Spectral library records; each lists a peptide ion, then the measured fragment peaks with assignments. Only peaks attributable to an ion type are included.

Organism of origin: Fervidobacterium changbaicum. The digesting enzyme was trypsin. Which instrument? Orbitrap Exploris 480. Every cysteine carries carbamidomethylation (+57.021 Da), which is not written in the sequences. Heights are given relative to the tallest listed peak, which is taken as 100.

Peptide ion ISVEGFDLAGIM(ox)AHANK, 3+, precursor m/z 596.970
120.0808=77.3% (imm(F))
129.1017=32.6% (y1-H2O)
130.0869=11.9% (y1-NH3)
147.1133=20.1% (y1)
159.1127=63.8% (SV-CO internal)
173.1283=69.6% (a2)
177.1015=17.0% (GF-CO internal)
183.1131=16.2% (b2-H2O)
187.0722=13.2% (EG internal)
187.1076=34.1% (SV internal)
201.1235=100.0% (b2)
205.0975=19.4% (GF internal)
229.1189=39.3% (VE internal)
235.1082=11.3% (FD-CO internal)
261.1562=17.7% (y2)
263.1029=10.7% (FD internal)
282.1812=35.5% (b3-H2O)
320.1225=40.0% (GFD internal)
332.1923=18.9% (y3)
429.2215=15.7% (y8^2)
449.1648=18.5% (EGFD internal)
464.7424=16.4% (y9^2)
469.2516=22.9% (y4)
540.2874=21.8% (y5)
623.3276=26.0% (y6-CH4SO)
687.3287=38.6% (y6)
745.3611=10.9% (y14^2)
748.3507=10.3% (b7)
793.4303=41.2% (y8-CH4SO)
840.4073=11.9% (y8-NH3)
857.4291=78.1% (y8)
864.4669=42.8% (y9-CH4SO)
928.4662=85.6% (y9)
977.5486=17.6% (y10-CH4SO)
1041.5472=23.1% (y10)
1092.5823=15.6% (y11-CH4SO)
1156.5803=28.0% (y11)
1360.6652=11.6% (y13)
Conf.: 0.99